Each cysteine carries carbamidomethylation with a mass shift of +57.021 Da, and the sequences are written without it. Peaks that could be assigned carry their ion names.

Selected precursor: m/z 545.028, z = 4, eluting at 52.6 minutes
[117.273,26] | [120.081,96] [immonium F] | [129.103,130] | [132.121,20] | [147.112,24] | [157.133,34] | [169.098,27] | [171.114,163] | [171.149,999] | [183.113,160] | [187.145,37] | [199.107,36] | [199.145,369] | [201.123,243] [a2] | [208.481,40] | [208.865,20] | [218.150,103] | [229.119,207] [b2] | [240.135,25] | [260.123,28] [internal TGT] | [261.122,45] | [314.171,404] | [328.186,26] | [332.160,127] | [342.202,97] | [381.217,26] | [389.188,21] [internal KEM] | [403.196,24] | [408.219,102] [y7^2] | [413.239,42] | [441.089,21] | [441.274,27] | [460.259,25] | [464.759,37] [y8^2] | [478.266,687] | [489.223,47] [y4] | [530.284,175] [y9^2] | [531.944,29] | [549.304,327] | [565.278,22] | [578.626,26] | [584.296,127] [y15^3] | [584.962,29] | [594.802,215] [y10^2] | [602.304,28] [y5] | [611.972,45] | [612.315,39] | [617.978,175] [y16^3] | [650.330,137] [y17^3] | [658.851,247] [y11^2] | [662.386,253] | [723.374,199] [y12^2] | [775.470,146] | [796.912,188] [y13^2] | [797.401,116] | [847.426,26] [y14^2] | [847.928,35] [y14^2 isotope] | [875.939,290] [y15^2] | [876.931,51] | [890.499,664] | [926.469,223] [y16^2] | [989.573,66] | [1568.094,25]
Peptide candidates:
#1 LDPTGTFEKEMIGRIPCGR: near certain
Modifications: only the fixed ones | Calculated monoisotopic mass: 2176.0769 Da | Share of listed intensity explained: 34% | Protein: 2,4-dienoyl-CoA reductase [(3E)-enoyl-CoA-producing], mitochondrial (DECR1, Q16698) | Taxon: Homo sapiens | Neutral mass: 2176.083 Da | Order not shown by the fragments: L1-D2, G13-R14, P16-R19
Probable co-eluting peptide: VVDLLAPYAK, 2+, precursor 544.82. Ions: y1 (147.112) | b2 (199.145) | y2 (218.150) | b3 (314.171) | y4 (478.266) | y5 (549.304) | y6 (662.386) | y7 (775.470) | y8 (890.499)

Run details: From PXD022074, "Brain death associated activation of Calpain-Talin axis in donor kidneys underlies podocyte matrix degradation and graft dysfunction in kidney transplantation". Taxonomy: Homo sapiens. Experimental condition: run type: fraction series; material: kidney cortex biopsy, pooled; fraction: gel slice 17. Digestion protease: trypsin. Acquisition was done on Q Exactive HF.